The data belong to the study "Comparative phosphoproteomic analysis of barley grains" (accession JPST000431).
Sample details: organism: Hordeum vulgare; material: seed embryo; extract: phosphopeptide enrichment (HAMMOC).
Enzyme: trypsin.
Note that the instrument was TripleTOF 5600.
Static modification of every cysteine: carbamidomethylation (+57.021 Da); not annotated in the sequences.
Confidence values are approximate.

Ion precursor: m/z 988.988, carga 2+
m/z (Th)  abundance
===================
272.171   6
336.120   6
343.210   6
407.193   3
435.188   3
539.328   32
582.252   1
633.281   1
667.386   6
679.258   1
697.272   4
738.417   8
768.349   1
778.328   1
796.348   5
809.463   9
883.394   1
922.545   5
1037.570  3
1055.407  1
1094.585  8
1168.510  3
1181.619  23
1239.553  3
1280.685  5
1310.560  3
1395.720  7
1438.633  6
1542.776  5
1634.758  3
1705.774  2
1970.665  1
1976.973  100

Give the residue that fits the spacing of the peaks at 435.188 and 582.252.
The gap amounts to 147.064; the matching residue is phenylalanine (F) at residue mass 147.068.

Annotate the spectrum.
* 272.171 = y2+
* 343.210 = y3+
* 539.328 = y5+
* 667.386 = y6+
* 738.417 = y7+
* 809.463 = y8+
* 922.545 = y9+
* 1037.570 = y10+
* 1094.585 = y11+
* 1181.619 = y12+
* 1280.685 = y13+
* 1395.720 = y14+
* 1542.776 = y15+
* 336.120 = b3+
* 435.188 = b4+
* 582.252 = b5+
* 697.272 = b6+
* 796.348 = b7+
* 883.394 = b8+
* 1168.510 = b11+
* 1239.553 = b12+
* 1438.633 = b14+
* 1634.758 = b16+
* 1705.774 = b17+
* 778.328 = b7-H2O+
* 407.193 = a4+
* 768.349 = a7+
* 1976.973 = p+

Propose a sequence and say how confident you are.
YGDVFDVSGDLAAQPVAPR - 99%

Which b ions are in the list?
b3, b4, b5, b6, b7, b8, b11, b12, b14, b16 and b17.

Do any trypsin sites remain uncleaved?
Zero.

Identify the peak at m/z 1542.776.
That peak, m/z 1542.776, is y15+: the last 15 residues (FDVSGDLAAQPVAPR), charge 1+.

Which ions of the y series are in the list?
y2, y3, y5, y6, y7, y8, y9, y10, y11, y12, y13, y14 and y15.